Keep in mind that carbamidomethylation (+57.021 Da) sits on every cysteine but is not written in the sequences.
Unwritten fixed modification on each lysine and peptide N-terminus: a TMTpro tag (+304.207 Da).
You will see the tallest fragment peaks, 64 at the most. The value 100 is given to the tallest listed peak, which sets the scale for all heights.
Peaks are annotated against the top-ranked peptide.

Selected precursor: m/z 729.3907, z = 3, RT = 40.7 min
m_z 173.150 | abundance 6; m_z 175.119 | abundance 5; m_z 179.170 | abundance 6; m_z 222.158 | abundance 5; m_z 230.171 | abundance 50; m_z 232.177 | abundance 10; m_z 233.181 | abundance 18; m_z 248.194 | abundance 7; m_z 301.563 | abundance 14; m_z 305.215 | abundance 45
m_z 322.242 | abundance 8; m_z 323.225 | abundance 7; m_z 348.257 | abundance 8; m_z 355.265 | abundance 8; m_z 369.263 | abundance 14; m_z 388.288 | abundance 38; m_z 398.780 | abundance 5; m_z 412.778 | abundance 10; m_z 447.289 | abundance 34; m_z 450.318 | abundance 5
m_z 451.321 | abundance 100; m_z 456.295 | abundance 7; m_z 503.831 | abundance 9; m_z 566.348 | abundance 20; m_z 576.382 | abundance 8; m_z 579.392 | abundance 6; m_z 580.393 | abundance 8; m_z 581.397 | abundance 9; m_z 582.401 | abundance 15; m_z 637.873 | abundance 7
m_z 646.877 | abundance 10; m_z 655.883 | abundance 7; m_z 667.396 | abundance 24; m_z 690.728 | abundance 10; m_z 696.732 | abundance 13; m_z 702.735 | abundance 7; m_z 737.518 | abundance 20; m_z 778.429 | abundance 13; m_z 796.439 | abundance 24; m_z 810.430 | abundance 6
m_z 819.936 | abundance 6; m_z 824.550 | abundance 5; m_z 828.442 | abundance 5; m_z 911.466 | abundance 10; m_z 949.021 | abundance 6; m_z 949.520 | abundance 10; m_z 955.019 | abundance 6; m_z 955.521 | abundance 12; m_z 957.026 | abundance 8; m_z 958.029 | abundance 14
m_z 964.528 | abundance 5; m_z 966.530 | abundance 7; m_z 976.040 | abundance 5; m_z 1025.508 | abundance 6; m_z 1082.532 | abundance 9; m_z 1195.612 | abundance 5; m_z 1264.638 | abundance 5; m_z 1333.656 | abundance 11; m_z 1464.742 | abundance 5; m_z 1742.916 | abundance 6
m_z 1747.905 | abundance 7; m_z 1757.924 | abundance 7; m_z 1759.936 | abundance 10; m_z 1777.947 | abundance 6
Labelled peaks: 451.321 -> y1 +K | 566.348 -> y2 +D | 667.396 -> y3 +T | 796.439 -> y4 +E | 911.466 -> y5 +D | 1025.508 -> y6 +N | 1082.532 -> y7 +G | 1195.612 -> y8 +L | 737.518 -> b1 +K | 369.263 -> b1 2+ | 824.550 -> b2 +S | 412.778 -> b2 2+ | 778.429 -> y4-H2O | 1264.638 -> y9-H3PO4 | 447.289 -> b3-H3PO4 2+ | 503.831 -> b4-H3PO4 2+ | 646.877 -> b7-H3PO4 2+ | 696.732 -> p-H3PO4 3+ | 305.215 -> whole tag
First choice: KSS[+79.9663]LGNDETDK (99%)
PTMs: phosphorylation on S3
Chemical formula: C71[13C]21H156N17[15N]6O34P
Calculated monoisotopic mass: 2185.1449 Da
Matched intensity: 47%
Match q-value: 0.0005
Source protein: Protein cordon-bleu (Cobl, Q5NBX1)
Organism: Mus musculus
Observed mass: 2185.150 Da
Residues the ladder does not order: none

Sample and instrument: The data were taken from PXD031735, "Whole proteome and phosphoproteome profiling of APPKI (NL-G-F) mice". Sample: Mus musculus. Brains lysed, digested, labeled with 16 TMT tags and pooled; basic pH RP fractionation, 95% phosphopeptide enrichment and 5% whole proteome; nano-LC 2.5 h (proteome) or 4 h (phospho) gradient on Q Exactive HF. Conditions of this sample: material: brain. Proteins were proteolysed with trypsin. MS/MS on Q Exactive HF, fragmentation by HCD.